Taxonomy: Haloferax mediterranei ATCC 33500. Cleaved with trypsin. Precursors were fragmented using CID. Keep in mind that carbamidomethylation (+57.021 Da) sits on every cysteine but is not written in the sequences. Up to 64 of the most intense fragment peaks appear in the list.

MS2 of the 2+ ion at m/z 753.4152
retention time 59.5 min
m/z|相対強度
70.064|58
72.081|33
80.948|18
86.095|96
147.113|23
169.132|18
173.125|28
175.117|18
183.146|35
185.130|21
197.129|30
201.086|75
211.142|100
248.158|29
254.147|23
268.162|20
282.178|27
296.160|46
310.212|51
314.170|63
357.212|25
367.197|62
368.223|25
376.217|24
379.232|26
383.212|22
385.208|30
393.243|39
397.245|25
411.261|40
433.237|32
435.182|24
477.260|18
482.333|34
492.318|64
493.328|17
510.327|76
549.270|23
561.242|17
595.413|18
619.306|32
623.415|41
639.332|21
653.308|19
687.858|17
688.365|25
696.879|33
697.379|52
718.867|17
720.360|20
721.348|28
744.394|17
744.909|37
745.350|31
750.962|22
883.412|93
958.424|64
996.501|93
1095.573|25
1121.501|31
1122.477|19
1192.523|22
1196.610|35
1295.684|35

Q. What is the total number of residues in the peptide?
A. Residues: 14.

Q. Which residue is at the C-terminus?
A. It is lysine (K).

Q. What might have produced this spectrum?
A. LPVTVIYTGEGQTK [99%]

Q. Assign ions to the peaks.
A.
m/z 147.113: y1
m/z 248.158: y2
m/z 376.217: y3
m/z 433.237: y4
m/z 619.306: y6
m/z 720.360: y7
m/z 883.412: y8
m/z 996.501: y9
m/z 1095.573: y10
m/z 1196.610: y11
m/z 1295.684: y12
m/z 696.879: y13++
m/z 211.142: b2
m/z 310.212: b3
m/z 411.261: b4
m/z 510.327: b5
m/z 623.415: b6
m/z 639.332: y12-H2O++
m/z 687.858: y13-H2O++
m/z 688.365: y13-NH3++
m/z 393.243: b4-H2O
m/z 492.318: b5-H2O
m/z 183.146: a2
m/z 482.333: a5
m/z 744.909: precursor-NH3++
m/z 169.132: internal PV-CO
m/z 197.129: internal PV
m/z 397.245: internal PVTV
m/z 70.064: immonium P
m/z 72.081: immonium V
m/z 86.095: immonium L/I
m/z 697.379: y13++ 13C

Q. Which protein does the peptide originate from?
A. Membrane protease subunit, stomatin/prohibitin (hflC, I3R0Y1), residues 161 to 174.

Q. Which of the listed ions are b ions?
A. b2, b3, b4, b5 and b6.

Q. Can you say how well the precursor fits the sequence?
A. Theory gives m/z 753.4141; the error is then +1.4 ppm.

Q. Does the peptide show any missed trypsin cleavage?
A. None were missed.